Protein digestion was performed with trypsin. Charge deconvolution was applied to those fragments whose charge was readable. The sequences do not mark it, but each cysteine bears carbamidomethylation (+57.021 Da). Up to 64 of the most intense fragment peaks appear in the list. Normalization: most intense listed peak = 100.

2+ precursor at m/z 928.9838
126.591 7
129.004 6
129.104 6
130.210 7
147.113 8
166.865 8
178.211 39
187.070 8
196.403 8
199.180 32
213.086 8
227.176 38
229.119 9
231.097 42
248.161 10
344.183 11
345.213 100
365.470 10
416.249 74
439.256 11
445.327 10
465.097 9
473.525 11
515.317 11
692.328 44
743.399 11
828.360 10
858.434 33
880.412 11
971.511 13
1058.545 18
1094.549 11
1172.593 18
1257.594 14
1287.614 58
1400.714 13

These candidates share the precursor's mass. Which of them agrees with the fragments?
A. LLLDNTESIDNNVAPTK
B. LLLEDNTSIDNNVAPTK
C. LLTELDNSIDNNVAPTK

(C)

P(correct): 0.99
Peaks accounted for: 129.10 -> y1-H2O, 147.11 -> y1, 199.18 -> a2, 213.09 -> internal TE-H2O, 227.18 -> b2, 229.12 -> internal LD, 231.10 -> internal TE, 248.16 -> y2, 344.18 -> internal LTE, 345.21 -> y3, 416.25 -> y4, 439.26 -> b4-H2O, 515.32 -> y5, 743.40 -> y7, 858.43 -> y8, 971.51 -> y9, 1058.55 -> y10, 1172.59 -> y11, 1287.61 -> y12, 1400.71 -> y13